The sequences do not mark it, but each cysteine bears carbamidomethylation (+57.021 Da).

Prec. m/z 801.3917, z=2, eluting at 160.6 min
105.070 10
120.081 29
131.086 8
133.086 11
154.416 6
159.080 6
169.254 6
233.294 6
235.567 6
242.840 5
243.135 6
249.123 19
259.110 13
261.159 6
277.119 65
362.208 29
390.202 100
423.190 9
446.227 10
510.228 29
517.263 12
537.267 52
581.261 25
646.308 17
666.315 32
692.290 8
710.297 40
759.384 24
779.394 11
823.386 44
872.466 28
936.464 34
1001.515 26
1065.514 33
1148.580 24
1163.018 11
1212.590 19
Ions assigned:
y3+: 423.19
y4+: 510.23
y5+: 581.26
y6+: 710.30
y7+: 823.39
y8+: 936.46
y9+: 1065.51
y10+: 1212.59
b2+: 277.12
b3+: 390.20
b4+: 537.27
b5+: 666.32
b6+: 779.39
y4-CH4SO+: 446.23
y5-CH4SO+: 517.26
y6-CH4SO+: 646.31
y6-H2O+: 692.29
y7-CH4SO+: 759.38
y8-CH4SO+: 872.47
y9-CH4SO+: 1001.52
y10-CH4SO+: 1148.58
b2-H2O+: 259.11
a2+: 249.12
a3+: 362.21
internal-EI: 243.14
internal-FL: 261.16
immonium F: 120.08
Best hit: (+27.99)-TFLFEILEASM(+15.99)EK (prob. 0.90)
Formula: C73H112N14O24S
Theoretical neutral mass: 1600.7695 Da
Mass error: -0.4 ppm
Cleavages seen: 9 of 12
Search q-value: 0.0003
Taxon: Saccharomyces cerevisiae
Order taken from the database: T1-F2, M11-K13

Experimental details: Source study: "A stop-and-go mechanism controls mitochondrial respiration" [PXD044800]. The sample was obtained from Saccharomyces cerevisiae. The digesting enzyme was trypsin. The spectra were recorded on Orbitrap Exploris 480.